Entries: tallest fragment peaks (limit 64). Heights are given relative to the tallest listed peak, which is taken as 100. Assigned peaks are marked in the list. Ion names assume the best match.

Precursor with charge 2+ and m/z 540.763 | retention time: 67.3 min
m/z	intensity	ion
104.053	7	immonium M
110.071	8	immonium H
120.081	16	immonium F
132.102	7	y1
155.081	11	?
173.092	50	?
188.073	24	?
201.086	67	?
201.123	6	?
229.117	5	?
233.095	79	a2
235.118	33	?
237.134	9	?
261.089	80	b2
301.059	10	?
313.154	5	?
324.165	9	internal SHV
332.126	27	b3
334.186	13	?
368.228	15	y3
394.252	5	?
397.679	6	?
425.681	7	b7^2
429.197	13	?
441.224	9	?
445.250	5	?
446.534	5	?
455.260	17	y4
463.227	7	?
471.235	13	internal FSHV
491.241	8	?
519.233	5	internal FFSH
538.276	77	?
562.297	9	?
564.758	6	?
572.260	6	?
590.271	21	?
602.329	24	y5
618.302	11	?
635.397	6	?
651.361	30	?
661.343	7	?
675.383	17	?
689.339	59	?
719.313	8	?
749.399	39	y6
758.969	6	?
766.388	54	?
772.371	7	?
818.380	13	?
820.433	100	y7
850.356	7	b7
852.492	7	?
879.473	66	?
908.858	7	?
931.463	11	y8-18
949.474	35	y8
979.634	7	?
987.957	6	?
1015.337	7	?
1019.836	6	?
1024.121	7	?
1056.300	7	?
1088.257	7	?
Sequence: MEAFFSHVL, near certain, 99%
Calculated monoisotopic mass: 1079.5110 Da
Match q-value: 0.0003
Precursor neutral mass: 1079.511 Da

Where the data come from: Sample origin: Homo sapiens. Sample conditions: strain: C8166; material: T cell line cells; treatment: HIV-1 IIIB infection; extract: HLA class I-bound peptides (W6/32 immunoprecipitation). Take into account that no protease digestion was applied to these peptides. Analysis was carried out on Orbitrap Fusion Lumos.